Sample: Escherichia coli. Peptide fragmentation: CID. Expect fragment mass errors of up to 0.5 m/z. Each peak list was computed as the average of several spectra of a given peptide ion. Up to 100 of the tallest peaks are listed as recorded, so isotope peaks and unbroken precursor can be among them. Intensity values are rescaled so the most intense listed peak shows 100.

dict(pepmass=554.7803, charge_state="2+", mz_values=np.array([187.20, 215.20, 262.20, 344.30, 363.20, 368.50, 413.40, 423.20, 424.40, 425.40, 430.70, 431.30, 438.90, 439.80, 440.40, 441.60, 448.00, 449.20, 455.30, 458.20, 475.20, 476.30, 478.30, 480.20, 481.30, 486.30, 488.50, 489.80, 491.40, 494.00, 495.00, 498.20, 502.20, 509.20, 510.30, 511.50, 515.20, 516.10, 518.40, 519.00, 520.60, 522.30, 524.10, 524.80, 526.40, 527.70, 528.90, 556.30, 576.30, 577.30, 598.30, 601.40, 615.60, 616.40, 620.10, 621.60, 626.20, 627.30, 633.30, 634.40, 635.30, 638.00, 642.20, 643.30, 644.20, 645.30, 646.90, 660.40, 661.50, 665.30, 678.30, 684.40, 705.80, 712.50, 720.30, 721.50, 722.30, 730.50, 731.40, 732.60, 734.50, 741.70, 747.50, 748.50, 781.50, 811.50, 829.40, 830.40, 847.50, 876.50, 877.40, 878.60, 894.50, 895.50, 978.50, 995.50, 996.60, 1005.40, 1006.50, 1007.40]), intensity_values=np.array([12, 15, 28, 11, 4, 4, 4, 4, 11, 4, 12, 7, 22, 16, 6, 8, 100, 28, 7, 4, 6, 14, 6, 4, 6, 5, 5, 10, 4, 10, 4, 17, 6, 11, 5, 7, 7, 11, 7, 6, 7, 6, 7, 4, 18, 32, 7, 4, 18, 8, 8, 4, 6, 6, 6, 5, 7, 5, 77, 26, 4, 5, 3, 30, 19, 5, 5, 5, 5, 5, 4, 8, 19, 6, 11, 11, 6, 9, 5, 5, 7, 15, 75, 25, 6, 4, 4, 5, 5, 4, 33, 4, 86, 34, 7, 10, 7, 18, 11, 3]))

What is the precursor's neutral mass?
(m/z − 1.00728) × 2 = 1107.546 Da.

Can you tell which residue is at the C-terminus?
Arginine, symbol R.

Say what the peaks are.
448.00 → y7++
894.50 → y7
633.30 → y5
747.50 → y6
895.50 → y7 isotope
877.40 → y7-NH3
643.30 → b6-H2O
262.20 → y2
634.40 → y5 isotope
748.50 → y6 isotope
576.30 → y4
498.20 → y8++
215.20 → b2
476.30 → b4
187.20 → a2
344.30 → b3-H2O
995.50 → y8
577.30 → y4 isotope
996.60 → y8 isotope
978.50 → y8-NH3
847.50 → b7
830.40 → b7-NH3
829.40 → b7-H2O
876.50 → y7-H2O
458.20 → b4-H2O
878.60 → y7-NH3 isotope

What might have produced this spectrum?
LTFNGQWSR (0.99)

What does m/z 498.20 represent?
m/z 498.20 corresponds to y8++, i.e. the last 8 residues (TFNGQWSR), charge 2+.